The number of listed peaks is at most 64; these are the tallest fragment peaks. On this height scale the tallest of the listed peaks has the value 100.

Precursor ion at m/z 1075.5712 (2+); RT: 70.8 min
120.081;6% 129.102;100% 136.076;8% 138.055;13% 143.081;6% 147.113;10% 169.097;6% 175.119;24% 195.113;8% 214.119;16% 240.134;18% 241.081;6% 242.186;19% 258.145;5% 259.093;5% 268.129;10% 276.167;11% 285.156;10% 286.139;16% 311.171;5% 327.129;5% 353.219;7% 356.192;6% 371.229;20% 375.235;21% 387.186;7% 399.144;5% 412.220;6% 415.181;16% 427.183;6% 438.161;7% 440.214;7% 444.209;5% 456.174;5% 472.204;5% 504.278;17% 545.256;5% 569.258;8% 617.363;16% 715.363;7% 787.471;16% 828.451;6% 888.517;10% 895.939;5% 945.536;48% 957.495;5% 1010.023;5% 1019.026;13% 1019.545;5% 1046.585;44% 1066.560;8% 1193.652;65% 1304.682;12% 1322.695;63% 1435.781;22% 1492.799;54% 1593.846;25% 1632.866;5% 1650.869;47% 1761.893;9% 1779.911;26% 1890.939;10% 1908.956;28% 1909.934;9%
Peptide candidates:
* IKEEGTGLEFTGTGIIEVTR, 99%
PTMs: none
Elemental formula: C94H156N24O33
Theoretical neutral mass: 2149.1267 Da
Intensity explained: 70%
Bond coverage: 18 of 19
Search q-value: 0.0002
Precursor neutral mass: 2149.128 Da
Stretches of unproven order: G14-I15
Ions assigned:
| m/z | ion |
|---|---|
| 175.119 | y1 |
| 276.167 | y2 |
| 375.235 | y3 |
| 504.278 | y4 |
| 617.363 | y5 |
| 787.471 | y7 |
| 888.517 | y8 |
| 945.536 | y9 |
| 1046.585 | y10 |
| 1193.652 | y11 |
| 1322.695 | y12 |
| 1435.781 | y13 |
| 1492.799 | y14 |
| 1593.846 | y15 |
| 1650.869 | y16 |
| 1779.911 | y17 |
| 1908.956 | y18 |
| 1019.026 | y19++ |
| 242.186 | b2 |
| 371.229 | b3 |
| 715.363 | b7 |
| 828.451 | b8 |
| 957.495 | b9 |
| 1304.682 | y12-H2O |
| 1632.866 | y16-H2O |
| 1761.893 | y17-H2O |
| 1890.939 | y18-H2O |
| 1010.023 | y19-H2O++ |
| 353.219 | b3-H2O |
| 1066.560 | p-H2O++ |
| 240.134 | internal KE-H2O |
| 241.081 | internal EE-H2O |
| 258.145 | internal KE |
| 259.093 | internal EE |
| 387.186 | internal KEE |
| 444.209 | internal KEEG |
| 120.081 | imm. F |

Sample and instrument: Proteolysis: trypsin. Mass spectrometer used: Q Exactive.